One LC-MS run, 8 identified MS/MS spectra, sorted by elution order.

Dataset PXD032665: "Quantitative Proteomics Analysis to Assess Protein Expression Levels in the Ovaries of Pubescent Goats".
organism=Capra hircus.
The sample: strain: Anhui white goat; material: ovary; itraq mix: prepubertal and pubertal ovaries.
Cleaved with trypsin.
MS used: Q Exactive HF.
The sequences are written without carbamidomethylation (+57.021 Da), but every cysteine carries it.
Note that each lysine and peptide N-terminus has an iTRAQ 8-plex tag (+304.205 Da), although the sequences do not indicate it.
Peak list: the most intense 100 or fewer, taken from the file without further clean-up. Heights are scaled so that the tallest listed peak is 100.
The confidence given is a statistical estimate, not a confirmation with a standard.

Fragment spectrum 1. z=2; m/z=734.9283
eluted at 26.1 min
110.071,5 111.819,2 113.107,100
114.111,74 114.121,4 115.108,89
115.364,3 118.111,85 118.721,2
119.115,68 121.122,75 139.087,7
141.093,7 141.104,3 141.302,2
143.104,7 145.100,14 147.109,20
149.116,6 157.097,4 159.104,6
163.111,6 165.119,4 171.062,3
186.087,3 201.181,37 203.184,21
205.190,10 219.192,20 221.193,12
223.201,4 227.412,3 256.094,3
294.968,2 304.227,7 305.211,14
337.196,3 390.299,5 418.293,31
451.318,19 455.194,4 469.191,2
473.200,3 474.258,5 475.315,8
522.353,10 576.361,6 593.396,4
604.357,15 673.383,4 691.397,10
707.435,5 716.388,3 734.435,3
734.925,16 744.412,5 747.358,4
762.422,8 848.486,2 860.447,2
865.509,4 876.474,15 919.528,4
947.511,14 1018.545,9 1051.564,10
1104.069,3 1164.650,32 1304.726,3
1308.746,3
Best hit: LGESANAAK
Match probability: 0.99
Other candidates: nothing close
Matched peaks: {"451.32": "y1", "522.35": "y2", "593.40": "y3", "707.44": "y4", "865.51": "y6", "1051.56": "y8", "418.29": "b1", "475.32": "b2", "604.36": "b3", "691.40": "b4", "762.42": "b5", "876.47": "b6", "947.51": "b7", "1018.55": "b8", "848.49": "y6-NH3", "673.38": "b4-H2O", "744.41": "b5-H2O", "390.30": "a1", "576.36": "a3", "734.44": "a5", "305.21": "intact tag", "113.11": "reporter", "114.11": "reporter", "114.12": "reporter", "115.11": "reporter", "118.11": "reporter", "119.12": "reporter", "121.12": "reporter"}

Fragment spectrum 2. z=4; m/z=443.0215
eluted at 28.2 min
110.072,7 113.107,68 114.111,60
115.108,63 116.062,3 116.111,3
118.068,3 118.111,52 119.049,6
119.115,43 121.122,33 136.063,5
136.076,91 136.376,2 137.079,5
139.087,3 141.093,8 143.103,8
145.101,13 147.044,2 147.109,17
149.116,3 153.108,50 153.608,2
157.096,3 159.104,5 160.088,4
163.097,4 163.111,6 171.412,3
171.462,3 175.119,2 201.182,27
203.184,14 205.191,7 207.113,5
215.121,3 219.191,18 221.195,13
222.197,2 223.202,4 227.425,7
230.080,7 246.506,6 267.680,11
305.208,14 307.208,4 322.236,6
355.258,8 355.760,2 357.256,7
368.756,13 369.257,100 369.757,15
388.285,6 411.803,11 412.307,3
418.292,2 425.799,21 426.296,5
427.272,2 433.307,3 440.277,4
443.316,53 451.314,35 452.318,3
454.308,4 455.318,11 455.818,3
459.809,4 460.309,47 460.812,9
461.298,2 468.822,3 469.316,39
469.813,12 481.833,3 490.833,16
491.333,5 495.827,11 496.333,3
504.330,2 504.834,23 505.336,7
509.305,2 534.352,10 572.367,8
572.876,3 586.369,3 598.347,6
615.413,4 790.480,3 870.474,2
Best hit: KISAYM(+15.99)K
Match probability: 0.98
Other candidates: nothing close
Matched peaks: {"451.31": "y1", "598.35": "y2", "369.26": "b1^2", "425.80": "b2^2", "469.32": "b3^2", "504.83": "b4^2", "586.37": "b5^2", "433.31": "y1-H2O", "534.35": "y2-CH4SO", "460.31": "b3-H2O^2", "495.83": "b4-H2O^2", "136.08": "immonium Y", "113.11": "reporter", "114.11": "reporter", "115.11": "reporter", "116.11": "reporter", "118.11": "reporter", "119.12": "reporter", "121.12": "reporter", "137.08": "immonium Y 13C", "369.76": "b1^2 13C", "452.32": "y1 13C", "460.81": "b3-H2O^2 13C", "469.81": "b3^2 13C", "505.34": "b4^2 13C"}

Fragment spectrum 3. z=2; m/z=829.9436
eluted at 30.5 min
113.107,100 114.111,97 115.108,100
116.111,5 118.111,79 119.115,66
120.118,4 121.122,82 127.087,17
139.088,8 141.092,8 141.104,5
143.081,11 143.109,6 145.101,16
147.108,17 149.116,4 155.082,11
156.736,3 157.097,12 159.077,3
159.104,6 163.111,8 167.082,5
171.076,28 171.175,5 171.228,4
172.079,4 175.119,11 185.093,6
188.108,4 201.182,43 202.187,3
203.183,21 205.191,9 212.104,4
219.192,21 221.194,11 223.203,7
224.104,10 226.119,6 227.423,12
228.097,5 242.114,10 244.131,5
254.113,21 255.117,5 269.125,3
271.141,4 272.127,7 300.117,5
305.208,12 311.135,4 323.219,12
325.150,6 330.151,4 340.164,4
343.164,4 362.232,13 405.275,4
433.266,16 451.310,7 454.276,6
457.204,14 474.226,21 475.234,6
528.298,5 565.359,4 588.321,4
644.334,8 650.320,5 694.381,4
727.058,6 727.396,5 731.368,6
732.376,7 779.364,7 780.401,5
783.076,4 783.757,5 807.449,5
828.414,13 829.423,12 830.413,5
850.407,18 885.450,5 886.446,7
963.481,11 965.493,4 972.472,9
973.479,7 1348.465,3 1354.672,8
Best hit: QGCEALMNK
Match probability: 0.90
Other candidates: nothing close
Matched peaks: {"451.31": "y1", "565.36": "y2", "433.27": "b1", "650.32": "b3", "779.36": "b4", "850.41": "b5", "963.48": "b6", "405.28": "a1", "113.11": "reporter", "114.11": "reporter", "115.11": "reporter", "116.11": "reporter", "118.11": "reporter", "119.12": "reporter", "120.12": "reporter", "121.12": "reporter"}

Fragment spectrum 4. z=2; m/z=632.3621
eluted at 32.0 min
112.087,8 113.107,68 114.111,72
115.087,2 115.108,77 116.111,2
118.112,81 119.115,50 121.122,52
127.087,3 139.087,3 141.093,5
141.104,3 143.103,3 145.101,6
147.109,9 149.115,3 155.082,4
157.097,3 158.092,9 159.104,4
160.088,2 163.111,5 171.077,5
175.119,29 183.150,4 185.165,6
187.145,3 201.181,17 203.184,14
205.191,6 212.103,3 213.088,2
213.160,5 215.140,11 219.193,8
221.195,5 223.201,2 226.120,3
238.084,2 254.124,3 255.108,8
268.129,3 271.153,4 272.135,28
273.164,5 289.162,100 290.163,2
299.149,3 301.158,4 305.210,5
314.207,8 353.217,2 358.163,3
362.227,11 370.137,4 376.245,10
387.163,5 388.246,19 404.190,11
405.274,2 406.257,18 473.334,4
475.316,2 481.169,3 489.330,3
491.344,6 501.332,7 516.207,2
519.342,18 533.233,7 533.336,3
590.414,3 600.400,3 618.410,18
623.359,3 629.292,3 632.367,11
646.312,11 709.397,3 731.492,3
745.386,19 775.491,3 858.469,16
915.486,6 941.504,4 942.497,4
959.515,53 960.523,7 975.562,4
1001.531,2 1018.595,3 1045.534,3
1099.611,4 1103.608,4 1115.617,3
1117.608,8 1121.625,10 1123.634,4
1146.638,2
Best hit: TIVIEDNR
Match probability: 0.99
Other candidates: nothing close
Matched peaks: {"175.12": "y1", "289.16": "y2", "404.19": "y3", "533.23": "y4", "646.31": "y5", "745.39": "y6", "858.47": "y7", "406.26": "b1", "519.34": "b2", "618.41": "b3", "731.49": "b4", "975.56": "b6", "158.09": "y1-NH3", "271.15": "y2-H2O", "272.14": "y2-NH3", "387.16": "y3-NH3", "516.21": "y4-NH3", "629.29": "y5-NH3", "501.33": "b2-H2O", "600.40": "b3-H2O", "491.34": "a2", "590.41": "a3", "623.36": "precursor-H2O^2", "632.37": "precursor^2", "185.17": "internal-IV-CO", "213.16": "internal-IV", "358.16": "internal-IED", "112.09": "immonium R-NH3", "305.21": "intact tag", "113.11": "reporter", "114.11": "reporter", "115.11": "reporter", "116.11": "reporter", "118.11": "reporter", "119.12": "reporter", "121.12": "reporter", "290.16": "y2 13C"}

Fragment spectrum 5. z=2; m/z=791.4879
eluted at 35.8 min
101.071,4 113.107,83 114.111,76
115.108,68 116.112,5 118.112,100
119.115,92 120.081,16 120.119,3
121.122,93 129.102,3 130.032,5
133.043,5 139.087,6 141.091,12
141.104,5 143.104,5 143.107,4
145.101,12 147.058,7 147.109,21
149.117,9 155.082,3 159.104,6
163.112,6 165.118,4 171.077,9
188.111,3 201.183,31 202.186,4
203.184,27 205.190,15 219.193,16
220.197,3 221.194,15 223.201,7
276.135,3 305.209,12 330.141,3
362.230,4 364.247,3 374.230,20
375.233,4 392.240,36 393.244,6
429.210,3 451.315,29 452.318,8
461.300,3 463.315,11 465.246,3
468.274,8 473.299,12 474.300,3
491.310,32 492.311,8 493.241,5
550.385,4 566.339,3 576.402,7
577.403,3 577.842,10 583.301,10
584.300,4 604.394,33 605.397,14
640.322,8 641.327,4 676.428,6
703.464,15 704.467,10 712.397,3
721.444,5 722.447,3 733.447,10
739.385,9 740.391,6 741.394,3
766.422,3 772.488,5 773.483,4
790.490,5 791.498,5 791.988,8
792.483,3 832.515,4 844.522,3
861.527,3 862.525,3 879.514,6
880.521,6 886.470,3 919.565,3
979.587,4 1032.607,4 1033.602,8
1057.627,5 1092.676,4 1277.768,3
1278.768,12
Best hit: SVLVSAGNVK
Match probability: 0.99
Other candidates: nothing close
Matched peaks: {"451.32": "y1", "550.39": "y2", "721.44": "y4", "879.51": "y6", "392.24": "b1", "491.31": "b2", "604.39": "b3", "703.46": "b4", "861.53": "b6", "1032.61": "b8", "473.30": "b2-H2O", "772.49": "b5-H2O", "364.25": "a1", "463.32": "a2", "576.40": "a3", "330.14": "internal-SAGN", "305.21": "intact tag", "113.11": "reporter", "114.11": "reporter", "115.11": "reporter", "116.11": "reporter", "118.11": "reporter", "119.12": "reporter", "120.12": "reporter", "121.12": "reporter", "393.24": "b1 13C", "452.32": "y1 13C", "474.30": "b2-H2O 13C", "492.31": "b2 13C", "577.40": "a3 13C", "605.40": "b3 13C", "704.47": "b4 13C", "722.45": "y4 13C", "862.53": "b6 13C", "880.52": "y6 13C"}

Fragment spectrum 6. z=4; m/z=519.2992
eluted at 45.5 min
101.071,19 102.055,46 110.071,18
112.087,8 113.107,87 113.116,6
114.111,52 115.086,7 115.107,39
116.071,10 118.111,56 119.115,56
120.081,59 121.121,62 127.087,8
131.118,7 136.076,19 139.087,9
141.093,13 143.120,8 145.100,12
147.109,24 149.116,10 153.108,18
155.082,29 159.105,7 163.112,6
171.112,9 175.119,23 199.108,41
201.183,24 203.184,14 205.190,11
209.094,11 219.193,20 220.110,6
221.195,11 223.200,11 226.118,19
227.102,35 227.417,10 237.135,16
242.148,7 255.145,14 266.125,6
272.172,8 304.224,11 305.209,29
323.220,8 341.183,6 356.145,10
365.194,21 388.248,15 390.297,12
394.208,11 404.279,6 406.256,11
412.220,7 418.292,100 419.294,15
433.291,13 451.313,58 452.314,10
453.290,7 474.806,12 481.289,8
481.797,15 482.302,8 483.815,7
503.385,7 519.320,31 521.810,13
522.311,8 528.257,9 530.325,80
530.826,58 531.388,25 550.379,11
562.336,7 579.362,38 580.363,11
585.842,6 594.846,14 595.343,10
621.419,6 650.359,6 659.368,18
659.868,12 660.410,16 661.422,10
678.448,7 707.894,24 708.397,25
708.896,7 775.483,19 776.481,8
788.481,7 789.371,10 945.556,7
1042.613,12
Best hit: LLEPEEPGLGRPPLPR
Match probability: 0.99
Other candidates: nothing close
Matched peaks: {"175.12": "y1", "272.17": "y2", "579.36": "y5", "453.29": "y8^2", "481.80": "y9^2", "530.33": "y10^2", "594.85": "y11^2", "659.37": "y12^2", "707.89": "y13^2", "255.15": "y2-NH3", "562.34": "y5-NH3", "945.56": "y9-NH3", "1042.61": "y10-NH3", "521.81": "y10-NH3^2", "585.84": "y11-H2O^2", "650.36": "y12-H2O^2", "503.39": "a2", "356.15": "internal-EPE", "481.29": "internal-PGLGR", "102.06": "immonium E", "112.09": "immonium R-NH3", "113.11": "reporter", "113.12": "reporter", "114.11": "reporter", "115.11": "reporter", "118.11": "reporter", "119.12": "reporter", "121.12": "reporter", "482.30": "y9^2 13C", "522.31": "y10-NH3^2 13C", "530.83": "y10^2 13C", "580.36": "y5 13C", "595.34": "y11^2 13C", "659.87": "y12^2 13C", "708.40": "y13^2 13C", "708.90": "y13^2 13C2"}

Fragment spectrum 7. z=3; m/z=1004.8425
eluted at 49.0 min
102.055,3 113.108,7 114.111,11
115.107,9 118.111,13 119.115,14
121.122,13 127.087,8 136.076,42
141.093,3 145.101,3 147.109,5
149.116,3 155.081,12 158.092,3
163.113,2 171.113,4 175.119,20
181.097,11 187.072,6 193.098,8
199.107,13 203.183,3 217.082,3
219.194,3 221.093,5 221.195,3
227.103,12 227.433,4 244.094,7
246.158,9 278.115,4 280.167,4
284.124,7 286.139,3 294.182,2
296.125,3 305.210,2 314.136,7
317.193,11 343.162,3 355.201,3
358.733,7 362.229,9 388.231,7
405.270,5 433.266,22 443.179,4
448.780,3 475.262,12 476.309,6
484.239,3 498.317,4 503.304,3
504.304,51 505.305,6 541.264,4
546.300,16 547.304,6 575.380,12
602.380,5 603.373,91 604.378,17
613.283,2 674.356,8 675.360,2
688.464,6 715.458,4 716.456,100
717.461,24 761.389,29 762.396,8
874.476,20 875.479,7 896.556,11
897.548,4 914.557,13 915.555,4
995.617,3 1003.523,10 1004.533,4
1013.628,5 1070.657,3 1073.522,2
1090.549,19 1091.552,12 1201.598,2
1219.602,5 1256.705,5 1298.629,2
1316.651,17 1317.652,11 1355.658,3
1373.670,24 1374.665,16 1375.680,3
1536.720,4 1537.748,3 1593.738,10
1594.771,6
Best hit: GAAVLPTVGEGYGYGPESELSQASAAAR
Match probability: 0.99
Other candidates: nothing close
Matched peaks: {"175.12": "y1", "246.16": "y2", "317.19": "y3", "388.23": "y4", "475.26": "y5", "546.30": "y6", "674.36": "y7", "761.39": "y8", "874.48": "y9", "1090.55": "y11", "1219.60": "y12", "1316.65": "y13", "1373.67": "y14", "1536.72": "y15", "1593.74": "y16", "362.23": "b1", "433.27": "b2", "504.30": "b3", "603.37": "b4", "716.46": "b5", "914.56": "b7", "1013.63": "b8", "1070.66": "b9", "1256.71": "b11", "158.09": "y1-NH3", "1073.52": "y11-NH3", "1201.60": "y12-H2O", "1298.63": "y13-H2O", "1355.66": "y14-H2O", "896.56": "b7-H2O", "995.62": "b8-H2O", "405.27": "a2", "476.31": "a3", "575.38": "a4", "688.46": "a5", "127.09": "internal-GP-CO", "155.08": "internal-GP", "171.11": "internal-AV", "181.10": "internal-PT-H2O", "187.07": "internal-GE", "193.10": "internal-GY-CO", "199.11": "internal-PT", "217.08": "internal-ES", "221.09": "internal-GY", "227.10": "internal-PE", "244.09": "internal-GEG", "278.12": "internal-GYG", "284.12": "internal-GPE", "286.14": "internal-VGE", "296.13": "internal-PES-H2O", "314.14": "internal-PES", "343.16": "internal-VGEG", "443.18": "internal-PESE", "484.24": "internal-PTVGE", "541.26": "internal-PTVGEG", "102.06": "immonium E", "136.08": "immonium Y", "305.21": "intact tag", "113.11": "reporter", "114.11": "reporter", "115.11": "reporter", "118.11": "reporter", "119.12": "reporter", "121.12": "reporter", "505.31": "b3 13C", "547.30": "y6 13C", "604.38": "b4 13C", "675.36": "y7 13C", "717.46": "b5 13C", "762.40": "y8 13C", "875.48": "y9 13C", "915.56": "b7 13C", "1091.55": "y11 13C", "1317.65": "y13 13C", "1374.67": "y14 13C"}

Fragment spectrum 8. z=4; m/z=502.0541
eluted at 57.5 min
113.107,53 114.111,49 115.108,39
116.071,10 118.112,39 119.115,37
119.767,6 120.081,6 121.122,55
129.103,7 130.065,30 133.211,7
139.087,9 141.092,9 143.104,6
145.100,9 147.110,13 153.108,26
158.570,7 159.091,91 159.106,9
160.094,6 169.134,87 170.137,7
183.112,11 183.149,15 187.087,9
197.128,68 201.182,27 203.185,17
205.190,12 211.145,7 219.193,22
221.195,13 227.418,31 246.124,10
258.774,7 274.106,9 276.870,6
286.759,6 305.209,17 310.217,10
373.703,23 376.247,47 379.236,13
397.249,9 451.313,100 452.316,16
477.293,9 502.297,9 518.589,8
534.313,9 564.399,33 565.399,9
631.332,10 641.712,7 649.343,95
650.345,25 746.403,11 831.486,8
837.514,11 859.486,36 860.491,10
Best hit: ATGDPLPVISWLK
Match probability: 0.99
Other candidates: nothing close
Matched peaks: {"451.31": "y1", "564.40": "y2", "837.51": "y4", "376.25": "b1", "477.29": "b2", "534.31": "b3", "649.34": "b4", "746.40": "b5", "859.49": "b6", "631.33": "b4-H2O", "831.49": "a6", "169.13": "internal-PV-CO", "183.15": "internal-PL-CO", "197.13": "internal-PV", "211.15": "internal-PL", "159.09": "immonium W", "305.21": "intact tag", "113.11": "reporter", "114.11": "reporter", "115.11": "reporter", "118.11": "reporter", "119.12": "reporter", "121.12": "reporter", "160.09": "immonium W 13C", "170.14": "internal-PV-CO 13C", "452.32": "y1 13C", "565.40": "y2 13C", "650.35": "b4 13C", "860.49": "b6 13C"}